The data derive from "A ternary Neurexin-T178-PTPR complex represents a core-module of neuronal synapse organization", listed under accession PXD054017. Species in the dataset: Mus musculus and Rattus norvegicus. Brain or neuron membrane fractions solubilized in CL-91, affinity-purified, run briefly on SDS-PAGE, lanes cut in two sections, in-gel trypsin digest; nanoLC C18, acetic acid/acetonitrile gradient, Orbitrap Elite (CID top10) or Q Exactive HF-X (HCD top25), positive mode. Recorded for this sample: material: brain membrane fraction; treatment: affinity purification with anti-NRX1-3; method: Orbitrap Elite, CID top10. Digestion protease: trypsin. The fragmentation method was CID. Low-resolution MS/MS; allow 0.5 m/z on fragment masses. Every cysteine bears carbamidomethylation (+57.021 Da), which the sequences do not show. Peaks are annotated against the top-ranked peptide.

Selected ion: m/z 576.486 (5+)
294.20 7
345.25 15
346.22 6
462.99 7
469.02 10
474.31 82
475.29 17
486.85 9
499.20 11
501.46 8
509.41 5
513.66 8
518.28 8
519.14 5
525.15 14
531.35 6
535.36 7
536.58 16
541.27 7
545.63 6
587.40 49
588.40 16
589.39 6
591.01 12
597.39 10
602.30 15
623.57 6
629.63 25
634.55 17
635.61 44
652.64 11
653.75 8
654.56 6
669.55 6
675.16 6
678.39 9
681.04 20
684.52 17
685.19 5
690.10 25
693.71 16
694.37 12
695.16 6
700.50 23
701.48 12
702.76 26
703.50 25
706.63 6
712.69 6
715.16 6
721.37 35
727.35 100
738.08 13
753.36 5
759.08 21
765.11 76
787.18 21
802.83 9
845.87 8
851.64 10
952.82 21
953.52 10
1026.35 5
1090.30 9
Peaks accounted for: 727.35 -> b19^3, 474.31 -> y4, 765.11 -> b20^3, 587.40 -> y5, 635.61 -> b17^3, 702.76 -> b12^2, 700.50 -> y6, 952.82 -> b17^2, 475.29 -> y4 13C, 684.52 -> b18^3, 345.25 -> y3, 525.15 -> b14^3, 738.08 -> y13^2, 701.48 -> y6 13C, 652.64 -> b11^2, 851.64 -> b15^2, 469.02 -> b12^3, 1090.30 -> b19^2, 294.20 -> y5^2
Top candidate: IMEFHHSHVGQTPAESDFQLLEVAR (high)
Modified residues: none | Chemical formula: C127H192N36O39S | Calculated mass: 2877.3868 Da | Backbone bonds with an ion: 10 of 24 | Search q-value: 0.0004 | Taxon: Mus musculus | Precursor neutral mass: 2877.394 Da